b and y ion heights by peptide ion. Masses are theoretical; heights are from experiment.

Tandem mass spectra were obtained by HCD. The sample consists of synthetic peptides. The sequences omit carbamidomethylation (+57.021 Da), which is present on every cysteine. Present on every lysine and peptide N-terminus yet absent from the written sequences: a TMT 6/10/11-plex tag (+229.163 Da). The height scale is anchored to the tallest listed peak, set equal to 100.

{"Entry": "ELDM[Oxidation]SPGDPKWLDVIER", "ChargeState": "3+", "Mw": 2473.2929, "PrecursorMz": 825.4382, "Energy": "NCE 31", "ions": [[175.119,7,"y1"],[359.213,3,"b1"],[472.297,2,"b2"],[516.314,11,"y4"],[587.324,9,"b3"],[692.911,100,"y9++"],[772.905,1,"b10++"],[821.391,3,"b5"],[827.462,5,"y12++"],[865.945,1,"b11++"],[870.978,1,"y13++"],[922.487,1,"b12++"],[930.504,1,"y7"],[944.495,4,"y14++"],[980.000,6,"b13++"],[1029.535,1,"b14++"],[1058.551,1,"y16++"],[1090.492,23,"b8"],[1150.598,3,"b16++"],[1384.815,1,"y9"]]}

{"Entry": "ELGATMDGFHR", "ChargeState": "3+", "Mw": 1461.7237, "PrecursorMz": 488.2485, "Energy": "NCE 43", "ions": [[156.593,4,"y2++"],[175.119,40,"y1"],[230.127,2,"y3++"],[258.638,3,"y4++"],[312.178,18,"y2"],[359.213,54,"b1"],[459.246,6,"y3"],[472.297,31,"b2"],[516.268,52,"y4"],[529.318,100,"b3"],[600.355,53,"b4"],[631.295,30,"y5"],[701.403,13,"b5"],[762.335,8,"y6"],[863.383,2,"y7"]]}

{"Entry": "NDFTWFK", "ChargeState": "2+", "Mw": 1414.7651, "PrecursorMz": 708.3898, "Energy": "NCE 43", "ions": [[344.213,29,"b1"],[376.276,41,"y1"],[459.240,100,"b2"],[523.344,36,"y2"],[606.308,27,"b3"],[707.356,27,"b4"],[709.423,14,"y3"],[810.471,7,"y4"],[893.435,6,"b5"],[957.540,5,"y5"],[1040.504,2,"b6"],[1072.567,2,"y6"]]}

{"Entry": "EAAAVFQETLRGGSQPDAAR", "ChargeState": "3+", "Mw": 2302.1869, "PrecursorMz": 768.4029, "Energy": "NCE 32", "ions": [[175.119,31,"y1"],[246.156,3,"y2"],[317.193,100,"y3"],[359.213,18,"b1"],[430.250,10,"b2"],[501.287,8,"b3"],[507.757,1,"y10++"],[529.273,10,"y5"],[564.299,3,"y11++"],[572.324,15,"b4"],[614.823,22,"y12++"],[657.331,1,"y6"],[671.393,29,"b5"],[679.345,2,"y13++"],[723.401,14,"b11++"],[743.374,4,"y14++"],[751.912,3,"b12++"],[780.423,3,"b13++"],[801.385,3,"y8"],[816.908,5,"y15++"],[818.461,11,"b6"],[823.939,4,"b14++"],[858.406,16,"y9"],[866.442,4,"y16++"],[887.968,20,"b15++"],[901.961,5,"y17++"],[937.479,7,"y18++"],[946.520,4,"b7"],[972.998,14,"y19++"],[994.008,62,"b17++"],[1029.526,8,"b18++"],[1065.045,11,"b19++"],[1075.562,15,"b8"]]}

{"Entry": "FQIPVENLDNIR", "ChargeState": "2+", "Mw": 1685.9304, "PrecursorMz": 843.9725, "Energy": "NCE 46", "ions": [[175.119,46,"y1"],[288.203,9,"y2"],[377.239,82,"b1"],[402.246,48,"y3"],[505.297,100,"b2"],[517.273,5,"y4"],[535.285,1,"y9++"],[618.381,36,"b3"],[630.357,3,"y5"],[715.434,2,"b4"],[744.400,8,"y6"],[814.502,4,"b5"],[873.442,2,"y7"],[943.545,3,"b6"],[972.511,1,"y8"],[1057.588,1,"b7"],[1069.564,10,"y9"],[1182.648,2,"y10"]]}

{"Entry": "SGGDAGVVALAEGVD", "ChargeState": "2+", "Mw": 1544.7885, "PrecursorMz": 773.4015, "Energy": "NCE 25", "ions": [[134.045,3,"y1"],[233.113,10,"y2"],[290.135,6,"y3"],[419.177,26,"y4"],[490.214,23,"y5"],[546.272,3,"b4"],[603.298,10,"y6"],[617.309,6,"b5"],[674.331,13,"b6"],[872.468,71,"b8"],[943.505,100,"b9"],[1056.589,74,"b10"],[1127.626,42,"b11"],[1256.668,16,"b12"],[1313.690,13,"b13"]]}

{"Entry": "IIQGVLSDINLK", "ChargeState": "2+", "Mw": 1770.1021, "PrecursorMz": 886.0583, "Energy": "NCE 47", "ions": [[343.254,100,"b1"],[376.276,34,"y1"],[456.338,35,"b2"],[489.360,14,"y2"],[584.397,25,"b3"],[603.403,11,"y3"],[641.418,32,"b4"],[716.487,8,"y4"],[740.487,12,"b5"],[831.514,2,"y5"],[853.571,3,"b6"],[918.546,3,"y6"],[940.603,2,"b7"],[1031.630,1,"y7"],[1055.630,7,"b8"]]}

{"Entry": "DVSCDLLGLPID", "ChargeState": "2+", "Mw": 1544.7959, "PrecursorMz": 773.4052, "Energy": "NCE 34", "ions": [[247.129,13,"y2"],[344.182,100,"y3"],[444.266,8,"b2"],[457.266,2,"y4"],[531.298,8,"b3"],[691.328,4,"b4"],[806.355,56,"b5"],[919.439,40,"b6"],[1032.523,22,"b7"],[1089.545,79,"b8"],[1202.629,31,"b9"]]}

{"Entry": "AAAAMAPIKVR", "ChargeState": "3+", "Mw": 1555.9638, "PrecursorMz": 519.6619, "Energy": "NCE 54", "ions": [[175.119,52,"y1"],[274.187,5,"y2"],[301.207,34,"b1"],[372.244,54,"b2"],[421.295,3,"y5++"],[443.282,100,"b3"],[514.319,95,"b4"],[631.445,3,"y3"],[645.359,25,"b5"],[716.396,12,"b6"],[841.582,8,"y5"],[912.619,5,"y6"],[1043.660,3,"y7"],[1114.697,2,"y8"]]}

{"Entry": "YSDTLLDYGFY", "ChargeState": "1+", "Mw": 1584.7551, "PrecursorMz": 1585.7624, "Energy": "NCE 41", "ions": [[393.234,20,"b1"],[480.266,11,"b2"],[595.292,100,"b3"],[696.340,31,"b4"],[809.424,9,"b5"],[922.508,3,"b6"],[1037.535,9,"b7"]]}

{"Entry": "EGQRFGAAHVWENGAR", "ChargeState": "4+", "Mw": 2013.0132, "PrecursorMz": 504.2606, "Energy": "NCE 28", "ions": [[175.119,4,"y1"],[303.178,3,"y3"],[350.701,2,"b4++"],[359.213,1,"b1"],[366.675,7,"y6++"],[395.211,49,"b9+++"],[416.209,10,"y7++"],[417.220,16,"y4"],[428.233,17,"b10+++"],[484.738,2,"y8++"],[488.264,5,"b7++"],[490.260,17,"b11+++"],[523.783,50,"b8++"],[533.274,12,"b12+++"],[533.603,11,"y14+++"],[546.263,35,"y5"],[571.288,3,"b13+++"],[584.286,2,"y11++"],[590.295,3,"b14+++"],[592.312,100,"b9++"],[613.974,1,"b15+++"],[641.846,19,"b10++"],[732.342,42,"y6"],[831.411,5,"y7"]]}